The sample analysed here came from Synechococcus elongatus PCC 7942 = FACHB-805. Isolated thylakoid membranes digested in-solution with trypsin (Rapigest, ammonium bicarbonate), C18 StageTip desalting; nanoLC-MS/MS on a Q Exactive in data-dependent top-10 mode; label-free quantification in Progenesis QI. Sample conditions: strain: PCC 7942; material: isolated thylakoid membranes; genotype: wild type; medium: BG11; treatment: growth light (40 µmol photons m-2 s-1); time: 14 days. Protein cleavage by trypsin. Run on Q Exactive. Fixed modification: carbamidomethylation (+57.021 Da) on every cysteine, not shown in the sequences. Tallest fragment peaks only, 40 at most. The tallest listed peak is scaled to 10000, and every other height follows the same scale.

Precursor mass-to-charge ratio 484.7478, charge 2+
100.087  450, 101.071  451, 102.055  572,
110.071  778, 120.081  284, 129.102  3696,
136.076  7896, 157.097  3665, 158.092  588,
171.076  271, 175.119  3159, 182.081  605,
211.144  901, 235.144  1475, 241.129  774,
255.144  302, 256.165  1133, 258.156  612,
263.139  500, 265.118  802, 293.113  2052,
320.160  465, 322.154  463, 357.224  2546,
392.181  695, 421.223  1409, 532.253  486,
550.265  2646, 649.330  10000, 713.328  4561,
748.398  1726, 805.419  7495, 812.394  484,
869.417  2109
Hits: {"VGVYEVM[Oxidation]R": "99%"}
PTMs: oxidation on M7
Chemical formula: C42H69N11O13S
Monoisotopic mass: 967.4797 Da
Share of listed intensity explained: 93%
Observed mass: 967.481 Da
Stretches of unproven order: none
What each peak is: y1 (175.119); y2 (322.154); y3 (421.223); y4 (550.265); y5 (713.328); y6 (812.394); y7 (869.417); b2 (157.097); b3 (256.165); y1-17 (158.092); y2-64 (258.156); y3-64 (357.224); y4-18 (532.253); y5-64 (649.330); y6-64 (748.398); y7-64 (805.419); a2 (129.102); internal VY-28 (235.144); internal VY (263.139); internal YE-28 (265.118); internal YE (293.113); internal GVY (320.160); internal VYE (392.181); immonium E (102.055); immonium Y (136.076)